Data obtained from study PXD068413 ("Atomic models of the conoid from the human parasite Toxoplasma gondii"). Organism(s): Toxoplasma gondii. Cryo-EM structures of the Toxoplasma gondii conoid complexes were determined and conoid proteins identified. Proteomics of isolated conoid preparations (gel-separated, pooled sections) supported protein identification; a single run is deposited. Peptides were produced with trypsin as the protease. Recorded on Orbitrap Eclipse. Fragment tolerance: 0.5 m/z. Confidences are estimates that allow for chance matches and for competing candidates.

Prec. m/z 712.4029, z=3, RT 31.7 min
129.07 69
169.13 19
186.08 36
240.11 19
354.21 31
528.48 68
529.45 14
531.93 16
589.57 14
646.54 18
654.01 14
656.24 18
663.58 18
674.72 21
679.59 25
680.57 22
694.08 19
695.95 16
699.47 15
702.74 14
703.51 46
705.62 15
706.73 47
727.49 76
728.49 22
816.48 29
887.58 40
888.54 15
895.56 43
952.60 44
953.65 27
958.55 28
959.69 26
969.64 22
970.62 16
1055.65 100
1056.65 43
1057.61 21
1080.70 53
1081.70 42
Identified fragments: y6 = 703.51, y7 +L = 816.48, y8 +A = 887.58, y9 +A = 958.55, y10 +P = 1055.65, y10²⁺ = 528.48, b6 = 727.49, b9 +PAG = 952.60, b10 +K = 1080.70, b11²⁺ +P = 589.57, y14-H2O²⁺ = 695.95, b10-H2O²⁺ = 531.93, a6 = 699.47, b8 or b17²⁺ = 895.56, precursor-H2O³⁺ = 706.73, b6 iso1 = 728.49, y8 iso1 = 888.54, y10 iso1 = 1056.65, b10 iso1 = 1081.70
Peptide matches:
1) QTDRLLPAGKPAALTQQQAK (prob. 0.98)
Molecular formula: C92H159N29O29
Calculated monoisotopic mass: 2134.1859 Da
Explained intensity: 61%